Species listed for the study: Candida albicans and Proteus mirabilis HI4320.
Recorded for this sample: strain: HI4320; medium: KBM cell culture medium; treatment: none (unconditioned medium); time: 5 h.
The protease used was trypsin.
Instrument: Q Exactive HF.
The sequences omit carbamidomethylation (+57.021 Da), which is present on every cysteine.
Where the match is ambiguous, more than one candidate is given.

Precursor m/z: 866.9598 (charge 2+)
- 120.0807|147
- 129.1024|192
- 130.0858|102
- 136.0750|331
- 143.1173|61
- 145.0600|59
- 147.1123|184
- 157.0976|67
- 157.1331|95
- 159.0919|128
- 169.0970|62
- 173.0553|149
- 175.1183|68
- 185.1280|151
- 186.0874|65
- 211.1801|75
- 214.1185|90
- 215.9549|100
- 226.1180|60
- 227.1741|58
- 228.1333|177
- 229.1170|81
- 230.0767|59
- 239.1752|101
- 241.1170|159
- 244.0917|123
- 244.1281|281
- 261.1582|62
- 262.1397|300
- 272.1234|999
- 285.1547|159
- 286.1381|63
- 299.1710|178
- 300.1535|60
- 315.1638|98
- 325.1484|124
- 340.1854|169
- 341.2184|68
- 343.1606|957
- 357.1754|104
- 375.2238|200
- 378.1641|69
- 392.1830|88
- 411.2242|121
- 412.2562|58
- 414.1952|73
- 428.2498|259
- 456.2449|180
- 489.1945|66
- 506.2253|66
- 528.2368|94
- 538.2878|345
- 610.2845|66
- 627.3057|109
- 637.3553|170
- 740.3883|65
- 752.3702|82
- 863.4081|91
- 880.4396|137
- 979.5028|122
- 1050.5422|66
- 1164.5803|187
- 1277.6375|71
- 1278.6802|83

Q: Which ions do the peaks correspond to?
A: y1+ +K 147.1123; y2+ +D 262.1397; y3+ +L 375.2238; y4+ +Y 538.2878; y5+ +V 637.3553; y7+ +QD 880.4396; y8+ +V 979.5028; y9+ +A 1050.5422; y10+ +N 1164.5803; b2+ +DG 173.0553; b3+ +V 272.1234; b4+ +A 343.1606; b5+ +L 456.2449; y1-H2O+ 129.1024; y1-NH3+ 130.0858; y7-NH3+ 863.4081; b4-H2O+ 325.1484; a2+ 145.0600; a3+ 244.1281; a4+ 315.1638; a5+ 428.2498; GV internal 157.0976; AL-CO internal 157.1331; AL internal 185.1280; NA internal 186.0874; LI internal 227.1741; IN internal 228.1333; LD internal 229.1170; QD internal 244.0917; NAV internal 285.1547; INA internal 299.1710; LIN internal 341.2184; DVY internal 378.1641; YLD internal 392.1830; ALIN internal 412.2562; AVQD internal 414.1952; QDVY internal 506.2253; immonium Y 136.0750

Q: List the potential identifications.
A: DGVALINAVQDVYLDK (prob. 0.99)

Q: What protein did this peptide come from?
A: Fructose-bisphosphate aldolase class 1 (fbaB, B4EYA6, Proteus mirabilis), residues 329 to 344.